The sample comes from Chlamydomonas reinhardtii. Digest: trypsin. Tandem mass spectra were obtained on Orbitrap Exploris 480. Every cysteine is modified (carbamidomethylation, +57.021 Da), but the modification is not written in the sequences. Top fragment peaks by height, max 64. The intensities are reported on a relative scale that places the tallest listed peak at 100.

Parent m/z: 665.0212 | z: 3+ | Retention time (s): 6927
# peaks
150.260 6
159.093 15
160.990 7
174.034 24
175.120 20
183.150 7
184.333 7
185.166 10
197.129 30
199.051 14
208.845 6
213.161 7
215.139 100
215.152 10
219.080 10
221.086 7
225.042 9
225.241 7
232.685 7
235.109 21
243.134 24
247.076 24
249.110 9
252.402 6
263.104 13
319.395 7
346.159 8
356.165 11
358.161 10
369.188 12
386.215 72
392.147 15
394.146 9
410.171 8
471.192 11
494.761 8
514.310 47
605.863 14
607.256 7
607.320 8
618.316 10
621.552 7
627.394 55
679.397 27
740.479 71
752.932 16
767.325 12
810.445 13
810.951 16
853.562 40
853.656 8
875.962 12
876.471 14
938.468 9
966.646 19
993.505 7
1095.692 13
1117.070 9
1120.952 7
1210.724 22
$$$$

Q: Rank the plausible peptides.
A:
#1 EIMDFFDELLLLKPGGR	high, 99%

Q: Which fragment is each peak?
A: 175.120 [y1], 215.139 [a2], 219.080 [int MD-CO], 235.109 [int DF-CO], 243.134 [b2], 247.076 [int MD], 263.104 [int DF], 356.165 [b3-H2O], 358.161 [int DEL], 369.188 [y4-NH3], 386.215 [y4], 392.147 [int FDE], 394.146 [int MDF], 410.171 [int DFF], 471.192 [b4-H2O], 514.310 [y5], 605.863 [y11(2+)], 627.394 [y6], 679.397 [y12(2+)], 740.479 [y7], 752.932 [y13(2+)], 810.445 [y14(2+)], 810.951 [y14(2+) isotope], 853.562 [y8], 875.962 [y15(2+)], 876.471 [y15(2+) isotope], 966.646 [y9], 1095.692 [y10], 1210.724 [y11]

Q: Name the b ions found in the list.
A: b2.